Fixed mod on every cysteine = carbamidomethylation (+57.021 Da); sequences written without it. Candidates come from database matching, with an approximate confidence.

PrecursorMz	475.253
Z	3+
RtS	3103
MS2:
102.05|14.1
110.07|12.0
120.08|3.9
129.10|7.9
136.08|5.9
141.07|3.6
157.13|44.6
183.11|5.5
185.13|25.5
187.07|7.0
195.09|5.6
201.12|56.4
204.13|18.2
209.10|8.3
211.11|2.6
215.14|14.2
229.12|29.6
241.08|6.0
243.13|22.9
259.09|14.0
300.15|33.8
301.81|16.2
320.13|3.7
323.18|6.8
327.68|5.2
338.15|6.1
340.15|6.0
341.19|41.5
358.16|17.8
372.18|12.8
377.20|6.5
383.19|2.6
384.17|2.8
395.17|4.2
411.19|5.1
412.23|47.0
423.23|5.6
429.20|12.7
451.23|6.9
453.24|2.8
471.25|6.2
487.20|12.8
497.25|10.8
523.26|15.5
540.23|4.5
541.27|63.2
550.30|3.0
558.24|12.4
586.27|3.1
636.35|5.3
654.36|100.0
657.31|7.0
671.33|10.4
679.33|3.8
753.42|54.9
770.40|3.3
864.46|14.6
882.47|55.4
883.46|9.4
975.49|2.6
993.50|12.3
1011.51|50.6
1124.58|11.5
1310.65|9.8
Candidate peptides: {"GELLM(ox)RGPIM(ox)FK": "90%"}
Mods: oxidation on M5 and oxidation on M10
Theoretical neutral mass: 1422.7363 Da
Protein: AMP-dependent synthetase/ligase domain-containing protein (SMACR_02381, A0A8S8ZQL4)
Location: 497-508
Organism: Sordaria macrospora
Observed mass: 1422.737 Da
Residues the ladder does not order: G1-E2, R6-K12
Fragment ions: 102.05: immonium E | 120.08: immonium F | 129.10: y1-H2O+ | 187.07: b2+ | 300.15: b3+ | 864.46: y7+ | 1011.51: y8+ | 1124.58: y9+

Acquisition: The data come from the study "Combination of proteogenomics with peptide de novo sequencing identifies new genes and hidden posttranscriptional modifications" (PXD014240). The biological source of the sample is Sordaria macrospora. The sample: strain: R19027 (wild type); genotype: wild type; genome: PRJNA391581; material: mycelium; time: 7 days; medium: BMM liquid medium; method: trypsin digestion, pH 8. The protease used was trypsin.